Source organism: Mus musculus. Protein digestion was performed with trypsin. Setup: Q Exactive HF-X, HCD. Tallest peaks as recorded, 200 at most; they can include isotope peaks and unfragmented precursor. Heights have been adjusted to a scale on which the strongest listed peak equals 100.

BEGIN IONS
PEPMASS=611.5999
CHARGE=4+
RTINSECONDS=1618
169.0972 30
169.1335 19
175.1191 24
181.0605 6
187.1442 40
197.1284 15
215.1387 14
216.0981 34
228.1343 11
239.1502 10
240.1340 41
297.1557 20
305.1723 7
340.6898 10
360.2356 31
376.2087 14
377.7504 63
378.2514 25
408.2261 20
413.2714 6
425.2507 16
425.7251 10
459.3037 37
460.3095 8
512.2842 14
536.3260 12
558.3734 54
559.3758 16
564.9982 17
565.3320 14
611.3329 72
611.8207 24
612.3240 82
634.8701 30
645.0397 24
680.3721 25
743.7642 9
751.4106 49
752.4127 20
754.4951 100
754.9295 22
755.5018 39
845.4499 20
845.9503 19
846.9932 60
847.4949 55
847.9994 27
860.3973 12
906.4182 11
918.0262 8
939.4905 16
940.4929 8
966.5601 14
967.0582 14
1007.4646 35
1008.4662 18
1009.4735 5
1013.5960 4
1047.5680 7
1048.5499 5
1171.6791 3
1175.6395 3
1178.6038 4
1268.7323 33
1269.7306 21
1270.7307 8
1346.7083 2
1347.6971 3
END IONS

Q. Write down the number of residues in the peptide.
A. 25 residues long.

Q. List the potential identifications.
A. SQKPAPAAPAQKPGTSTAPVVVGKR
Reliability: confident, 99%
Other contenders: n/a

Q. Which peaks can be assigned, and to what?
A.
169.0972  internal PA
169.1335  internal PV-CO
175.1191  y1
197.1284  internal PV
216.0981  b2
240.1340  internal APA
297.1557  internal PAQ
305.1723  b6++
340.6898  b7++
360.2356  y3
376.2087  b8++
377.7504  y7++
378.2514  y7++ isotope
408.2261  internal PAPAA
413.2714  y8++
425.2507  internal QKPA
459.3037  y4
460.3095  y4 isotope
512.2842  b5
558.3734  y5
559.3758  y5 isotope
564.9982  y17+++
565.3320  y17+++ isotope
634.8701  y13++
680.3721  b7
751.4106  b8
752.4127  b8 isotope
754.4951  y7
755.5018  y7 isotope
845.4499  b18++
845.9503  b18++ isotope
846.9932  y17++
847.4949  y17++ isotope
847.9994  y17++ 2nd isotope
918.0262  y19++
966.5601  y20++
967.0582  y20++ isotope
1047.5680  b11
1171.6791  y12
1268.7323  y13
1269.7306  y13 isotope
1270.7307  y13 2nd isotope

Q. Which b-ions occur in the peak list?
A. b2, b5, b6, b7, b8, b11 and b18.